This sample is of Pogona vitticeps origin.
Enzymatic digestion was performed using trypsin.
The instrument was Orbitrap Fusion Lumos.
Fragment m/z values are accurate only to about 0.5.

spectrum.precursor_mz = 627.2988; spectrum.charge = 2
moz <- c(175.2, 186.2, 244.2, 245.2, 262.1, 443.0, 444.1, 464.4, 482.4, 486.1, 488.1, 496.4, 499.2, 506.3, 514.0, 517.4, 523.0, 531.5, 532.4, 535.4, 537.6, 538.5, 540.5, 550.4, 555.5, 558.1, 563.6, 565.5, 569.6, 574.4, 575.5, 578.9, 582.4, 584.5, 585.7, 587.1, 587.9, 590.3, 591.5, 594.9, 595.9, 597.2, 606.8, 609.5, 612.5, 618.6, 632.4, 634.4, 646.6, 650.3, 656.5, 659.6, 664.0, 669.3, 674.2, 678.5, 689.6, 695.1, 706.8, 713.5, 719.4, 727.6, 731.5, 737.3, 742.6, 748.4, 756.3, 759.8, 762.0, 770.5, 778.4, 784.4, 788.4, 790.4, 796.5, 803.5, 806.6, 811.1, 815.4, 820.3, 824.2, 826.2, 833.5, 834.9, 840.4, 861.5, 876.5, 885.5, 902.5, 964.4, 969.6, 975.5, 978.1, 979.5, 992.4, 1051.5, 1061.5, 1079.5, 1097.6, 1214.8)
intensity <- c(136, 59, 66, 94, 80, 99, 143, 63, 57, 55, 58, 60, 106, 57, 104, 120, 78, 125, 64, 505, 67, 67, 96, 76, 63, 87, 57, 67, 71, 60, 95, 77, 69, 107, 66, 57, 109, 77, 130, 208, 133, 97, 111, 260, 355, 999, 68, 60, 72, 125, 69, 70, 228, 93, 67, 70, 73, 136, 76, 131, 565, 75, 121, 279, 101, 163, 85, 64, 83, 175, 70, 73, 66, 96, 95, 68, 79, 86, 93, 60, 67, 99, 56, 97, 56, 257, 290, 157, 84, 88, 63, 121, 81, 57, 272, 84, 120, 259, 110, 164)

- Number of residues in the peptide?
  Its length is 12 residues.

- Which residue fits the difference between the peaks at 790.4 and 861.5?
  A gap of 71.1 fits alanine (A), residue mass 71.0.

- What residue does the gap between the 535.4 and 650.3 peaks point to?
  The distance between the peaks is 114.9, which fits the residue mass of aspartate (D), 115.0.

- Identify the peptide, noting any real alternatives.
  SSSVRSDAAMSR 99%

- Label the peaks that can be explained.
  618.6 [parent-H2O++], 719.4 [b7], 535.4 [y5], 876.5 [y8-NH3], 737.3 [y7], 992.4 [b10 or y9], 1079.5 [y10 or b11], 861.5 [b9], 175.2 [y1 or b2], 650.3 [y6], 975.5 [b10-NH3 or y9-NH3], 1061.5 [b11-H2O or y10-H2O], 517.4 [b5], 540.5 [y10++ or b11++], 790.4 [b8], 245.2 [y2-NH3], 262.1 [y2 or b3], 464.4 [y4]

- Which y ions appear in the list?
  y4, y5, y6 and y7.

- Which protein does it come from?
  Junctophilin (JPH1, A0A6J0TAR7), residues 236 to 247.

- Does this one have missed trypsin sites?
  Total missed: 1 (after R5).

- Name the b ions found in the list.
  b5, b7, b8 and b9.